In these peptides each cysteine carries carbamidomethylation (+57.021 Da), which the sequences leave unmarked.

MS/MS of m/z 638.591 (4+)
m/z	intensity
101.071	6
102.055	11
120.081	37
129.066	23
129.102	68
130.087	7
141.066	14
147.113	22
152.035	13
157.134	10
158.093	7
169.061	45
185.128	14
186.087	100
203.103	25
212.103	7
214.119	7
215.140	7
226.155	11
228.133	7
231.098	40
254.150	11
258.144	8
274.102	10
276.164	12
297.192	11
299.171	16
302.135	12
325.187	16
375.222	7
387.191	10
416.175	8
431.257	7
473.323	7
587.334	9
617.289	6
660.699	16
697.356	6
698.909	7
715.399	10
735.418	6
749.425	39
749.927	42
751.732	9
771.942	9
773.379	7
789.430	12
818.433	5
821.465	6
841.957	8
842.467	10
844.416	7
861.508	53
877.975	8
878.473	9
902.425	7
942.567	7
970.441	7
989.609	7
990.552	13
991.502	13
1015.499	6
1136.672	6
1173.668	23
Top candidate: GQLASDPKQDDLFFKPYIIVEK
Match confidence: strong
Calculated mass: 2550.3370 Da
Matched intensity: 51%
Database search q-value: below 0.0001
Neutral mass: 2550.335 Da
Order not shown by the fragments: G1-Q2, A4-D6, P7-K8, Q9-D11, L12-F13, P16-I19, V20-E21
Peaks accounted for:
mz,ion
101.071,imm Q
102.055,imm E
120.081,imm F
129.102,y1-H2O
130.087,y1-NH3
147.113,y1
158.093,a2
169.061,b2-NH3
186.087,b2
258.144,y2-H2O
274.102,int. ASD
299.171,b3
375.222,y3
431.257,y7^2
660.699,y16^3
697.356,int. PKQDDL
698.909,y11^2
715.399,int. PYIIVE
751.732,y19^3
789.430,y20^3
861.508,y7
877.975,y14^2
878.473,y14^2+i
989.609,y8
990.552,y16^2
1136.672,y9
Probable second peptide in the scan: TEANPGGLPIEVFDGLRK (3+, m/z 638.34): b2 231.098, b3 302.135, b4 416.175, y6 735.418, y10 1173.668

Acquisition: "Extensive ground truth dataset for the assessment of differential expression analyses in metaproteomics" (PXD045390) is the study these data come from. The protease here was trypsin. Recorded with HCD fragmentation (instrument: Orbitrap Exploris 480).